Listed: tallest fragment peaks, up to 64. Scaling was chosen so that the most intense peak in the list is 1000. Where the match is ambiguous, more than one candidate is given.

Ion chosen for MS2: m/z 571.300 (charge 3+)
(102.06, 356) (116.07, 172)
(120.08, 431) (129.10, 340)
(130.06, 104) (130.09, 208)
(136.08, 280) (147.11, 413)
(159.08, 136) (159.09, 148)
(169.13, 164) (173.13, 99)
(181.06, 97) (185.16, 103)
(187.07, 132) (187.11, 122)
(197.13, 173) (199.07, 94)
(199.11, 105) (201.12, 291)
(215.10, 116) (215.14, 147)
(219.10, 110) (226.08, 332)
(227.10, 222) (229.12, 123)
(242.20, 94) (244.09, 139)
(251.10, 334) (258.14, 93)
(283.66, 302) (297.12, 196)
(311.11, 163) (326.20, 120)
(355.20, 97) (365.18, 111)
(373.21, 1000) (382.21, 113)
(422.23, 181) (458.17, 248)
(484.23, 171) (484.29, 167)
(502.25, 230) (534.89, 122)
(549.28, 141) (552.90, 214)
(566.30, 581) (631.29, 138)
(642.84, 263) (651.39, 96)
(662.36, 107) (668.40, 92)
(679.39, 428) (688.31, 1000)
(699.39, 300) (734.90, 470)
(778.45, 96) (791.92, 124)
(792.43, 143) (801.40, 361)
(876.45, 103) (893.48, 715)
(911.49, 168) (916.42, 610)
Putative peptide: ENAIRIVDLGEEPEK (high, 99%)
Modifications: none | Formula: C73H122N20O27 | Cleavages seen: 11 of 14
Ions assigned:
| m/z | ion |
|---|---|
| 102.06 | a1 |
| 129.10 | y1-H2O |
| 130.09 | y1-NH3 |
| 147.11 | y1 |
| 159.08 | GE-CO internal |
| 187.07 | GE internal |
| 187.11 | y3++ |
| 199.11 | EP-CO internal |
| 201.12 | DL-CO internal |
| 215.10 | VD internal |
| 226.08 | b2-H2O |
| 227.10 | EP internal |
| 229.12 | DL internal |
| 244.09 | b2 |
| 258.14 | y2-H2O |
| 283.66 | b5-H2O++ |
| 297.12 | b3-H2O |
| 355.20 | y3-H2O |
| 373.21 | y3 |
| 484.29 | RIVD internal |
| 502.25 | y4 |
| 566.30 | b5-H2O |
| 631.29 | y5 |
| 642.84 | y11++ |
| 679.39 | b6-H2O |
| 688.31 | y6 |
| 699.39 | y12++ |
| 734.90 | y13++ |
| 778.45 | b7-H2O |
| 791.92 | y14++ |
| 792.43 | y14++ isotope |
| 801.40 | y7 |
| 893.48 | b8-H2O |
| 911.49 | b8 |
| 916.42 | y8 |

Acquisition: Species of origin: Homo sapiens. The protease used was trypsin. Method used for fragmentation: HCD.